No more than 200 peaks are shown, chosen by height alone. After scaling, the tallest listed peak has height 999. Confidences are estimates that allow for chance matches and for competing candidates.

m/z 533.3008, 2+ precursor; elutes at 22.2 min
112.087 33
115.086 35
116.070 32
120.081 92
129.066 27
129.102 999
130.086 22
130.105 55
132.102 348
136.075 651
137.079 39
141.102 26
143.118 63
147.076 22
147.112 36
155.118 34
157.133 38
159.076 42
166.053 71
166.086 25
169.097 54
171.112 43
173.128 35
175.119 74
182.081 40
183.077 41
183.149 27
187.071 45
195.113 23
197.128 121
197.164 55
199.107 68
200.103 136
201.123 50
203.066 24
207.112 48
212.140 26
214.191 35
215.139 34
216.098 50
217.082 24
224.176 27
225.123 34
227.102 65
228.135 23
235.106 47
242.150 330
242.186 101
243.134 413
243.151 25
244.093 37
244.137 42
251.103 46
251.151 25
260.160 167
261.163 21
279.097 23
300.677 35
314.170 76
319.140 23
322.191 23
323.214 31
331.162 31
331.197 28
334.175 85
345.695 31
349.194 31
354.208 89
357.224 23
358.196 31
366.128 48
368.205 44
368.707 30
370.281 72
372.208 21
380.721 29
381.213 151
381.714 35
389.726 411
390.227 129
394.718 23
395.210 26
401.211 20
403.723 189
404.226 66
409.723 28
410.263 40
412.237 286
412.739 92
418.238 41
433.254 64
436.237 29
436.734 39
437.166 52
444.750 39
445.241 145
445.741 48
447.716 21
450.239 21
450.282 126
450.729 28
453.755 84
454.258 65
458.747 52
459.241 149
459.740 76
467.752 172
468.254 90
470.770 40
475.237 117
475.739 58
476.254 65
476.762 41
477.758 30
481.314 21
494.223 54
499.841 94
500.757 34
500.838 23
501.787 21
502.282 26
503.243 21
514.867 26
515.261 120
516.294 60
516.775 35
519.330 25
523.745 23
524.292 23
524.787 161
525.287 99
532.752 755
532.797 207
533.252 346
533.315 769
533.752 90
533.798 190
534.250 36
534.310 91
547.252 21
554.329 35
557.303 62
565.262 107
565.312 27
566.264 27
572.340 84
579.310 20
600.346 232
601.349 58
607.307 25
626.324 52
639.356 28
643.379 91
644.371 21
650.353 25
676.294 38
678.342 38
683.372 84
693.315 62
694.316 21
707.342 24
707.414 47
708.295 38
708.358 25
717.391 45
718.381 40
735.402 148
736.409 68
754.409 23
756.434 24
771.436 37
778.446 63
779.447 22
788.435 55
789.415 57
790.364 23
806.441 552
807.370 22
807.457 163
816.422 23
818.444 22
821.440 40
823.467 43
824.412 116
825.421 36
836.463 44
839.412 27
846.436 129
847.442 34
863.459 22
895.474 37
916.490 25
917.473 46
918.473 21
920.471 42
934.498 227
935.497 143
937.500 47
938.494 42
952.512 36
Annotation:
132.10  y1 +L
260.16  y2 +Q
331.20  y3 +A
824.41  y7
937.50  y8 +I
242.19  b2 +KI
370.28  b3 +K
572.34  b5 +SD
735.40  b6 +Y
368.21  b6++
806.44  b7 +A
403.72  b7++
934.50  b8 +Q
467.75  b8++
242.15  y2-H2O
243.13  y2-NH3
314.17  y3-NH3
920.47  y8-NH3
224.18  b2-H2O
554.33  b5-H2O
717.39  b6-H2O
718.38  b6-NH3
788.44  b7-H2O
789.42  b7-NH3
394.72  b7-H2O++
395.21  b7-NH3++
916.49  b8-H2O
917.47  b8-NH3
458.75  b8-H2O++
459.24  b8-NH3++
214.19  a2
778.45  a7
524.29  prec-H2O++
524.79  prec-NH3++
331.16  internal KSD
366.13  internal SDY
437.17  internal SDYA
494.22  internal KSDY
136.08  imm(Y)
137.08  imm(Y) M+1
243.15  y2-H2O M+1
244.14  y2-NH3 M+1
261.16  y2 M+1
368.71  b6++ M+1
404.23  b7++ M+1
459.74  b8-NH3++ M+1
468.25  b8++ M+1
525.29  prec-NH3++ M+1
736.41  b6 M+1
779.45  a7 M+1
825.42  y7 M+1
918.47  b8-NH3 M+1
935.50  b8 M+1
Proposed sequence: KIKSDYAQL [confident, 99%]
Mods: none | Elemental formula: C48H80N12O15 | Monoisotopic mass: 1064.5866 Da | Mass error: +0.4 ppm | Share of listed intensity explained: 34% | Cleavages seen: 7 of 8 | From protein: V-type proton ATPase catalytic subunit A (ATP6V1A, P38606) | Species: Homo sapiens | Observed mass: 1064.587 Da | Stretches of unproven order: S4-D5

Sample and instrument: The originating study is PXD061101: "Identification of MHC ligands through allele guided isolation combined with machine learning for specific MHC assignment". Organism(s): Homo sapiens. W6/32 immunoprecipitation of MHC class I from CHAPS lysates, TFA elution, split onto C18 Sep-Pak with 5/20/35/50% ACN or sequential elution, C18 desalting; nanoLC (EASY-nLC 1200, C18-AQ, 44 min) on Orbitrap Exploris 480 / Q Exactive, DDA. Sample conditions: strain: LP-1; material: cell line MHC class I immunopeptides; extract: sequential acetonitrile elution (mix). The experiment did not involve protease digestion of the sample. Fragment ions were generated by HCD.